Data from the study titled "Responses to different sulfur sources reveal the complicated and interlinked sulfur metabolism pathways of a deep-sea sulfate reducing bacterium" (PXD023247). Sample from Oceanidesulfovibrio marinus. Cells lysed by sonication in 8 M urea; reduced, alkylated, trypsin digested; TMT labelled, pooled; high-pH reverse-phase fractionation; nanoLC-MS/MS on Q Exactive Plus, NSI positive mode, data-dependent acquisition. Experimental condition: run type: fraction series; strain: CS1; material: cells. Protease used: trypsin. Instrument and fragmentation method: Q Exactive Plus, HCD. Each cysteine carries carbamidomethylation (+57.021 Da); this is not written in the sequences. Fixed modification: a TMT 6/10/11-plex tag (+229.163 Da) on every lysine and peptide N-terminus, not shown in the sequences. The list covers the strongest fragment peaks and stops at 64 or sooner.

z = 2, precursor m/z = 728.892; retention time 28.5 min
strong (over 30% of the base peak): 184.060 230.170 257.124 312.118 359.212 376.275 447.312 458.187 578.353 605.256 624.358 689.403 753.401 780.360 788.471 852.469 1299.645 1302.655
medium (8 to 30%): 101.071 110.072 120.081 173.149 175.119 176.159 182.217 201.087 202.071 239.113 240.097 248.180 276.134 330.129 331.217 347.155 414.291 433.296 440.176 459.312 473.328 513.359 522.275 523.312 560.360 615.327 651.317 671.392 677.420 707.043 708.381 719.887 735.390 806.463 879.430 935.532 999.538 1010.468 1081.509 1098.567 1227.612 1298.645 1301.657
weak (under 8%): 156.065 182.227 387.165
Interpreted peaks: 376.275 y_1 +K, 447.312 y_2 +A, 578.353 y_3 +M, 677.420 y_4 +V, 806.463 y_5 +E, 1098.567 y_7 +YE, 359.212 b_1 +E, 522.275 b_2 +Y, 651.317 b_3 +E, 780.360 b_4 +E, 879.430 b_5 +V, 1010.468 b_6 +M, 1081.509 b_7 +A, 331.217 a_1, 719.887 prec-H2O²⁺, 230.170 tag ion
Candidate: EYEEVMAK
Conf.: confident, 99%
PTMs: only the fixed ones
Monoisotopic mass: 1455.7685 Da
Share of listed intensity explained: 34%
Neutral mass: 1455.769 Da
Stretches of unproven order: none